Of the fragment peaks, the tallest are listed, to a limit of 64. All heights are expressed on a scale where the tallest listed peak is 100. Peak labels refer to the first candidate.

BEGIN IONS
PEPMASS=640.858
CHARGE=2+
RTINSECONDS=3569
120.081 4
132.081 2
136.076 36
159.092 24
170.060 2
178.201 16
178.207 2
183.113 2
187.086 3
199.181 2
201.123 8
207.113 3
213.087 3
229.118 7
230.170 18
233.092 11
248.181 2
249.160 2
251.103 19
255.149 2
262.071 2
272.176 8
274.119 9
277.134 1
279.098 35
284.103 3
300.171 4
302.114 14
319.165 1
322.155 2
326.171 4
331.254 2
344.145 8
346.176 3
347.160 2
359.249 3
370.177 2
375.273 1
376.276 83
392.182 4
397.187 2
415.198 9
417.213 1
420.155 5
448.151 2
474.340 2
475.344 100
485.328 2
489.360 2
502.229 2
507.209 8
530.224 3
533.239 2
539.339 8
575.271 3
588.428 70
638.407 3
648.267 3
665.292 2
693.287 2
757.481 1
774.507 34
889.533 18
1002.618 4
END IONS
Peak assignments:
* 376.276 = y1
* 475.344 = y2
* 588.428 = y3
* 774.507 = y4
* 889.533 = y5
* 1002.618 = y6
* 279.098 = b2
* 392.182 = b3
* 507.209 = b4
* 693.287 = b5
* 359.249 = y1-NH3
* 757.481 = y4-NH3
* 251.103 = a2
* 665.292 = a5
* 201.123 = int(DL-CO)
* 229.118 = int(DL)
* 272.176 = int(WL-CO)
* 274.119 = int(DW-CO)
* 300.171 = int(WL)
* 302.114 = int(DW)
* 344.145 = int(DLD)
* 415.198 = int(LDW)
* 530.224 = int(DLDW)
* 136.076 = imm Y
* 159.092 = imm W
* 230.170 = whole tag
Proposed peptides:
#1 YDLDWLVK(+229.16) | 99%
Chemical formula: C59[13C]4H94N11[15N]O16
Calculated mass: 1279.7015 Da
Matched intensity: 82%
Source protein: Trimethyllysine dioxygenase, mitochondrial (Tmlhe, Q91ZE0)
Species: Mus musculus

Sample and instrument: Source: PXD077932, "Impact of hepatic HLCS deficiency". Sampled organism(s): Mus musculus. Recorded for this sample: run type: fraction series; material: liver; genotype: Hlcs floxed; time: 24 h fasted; tmt mix: eGFP-injected control and iCre-injected Hlcs liver knockout; fraction: 2. enzyme=trypsin. Precursors were fragmented using HCD; instrument: Orbitrap Fusion Lumos.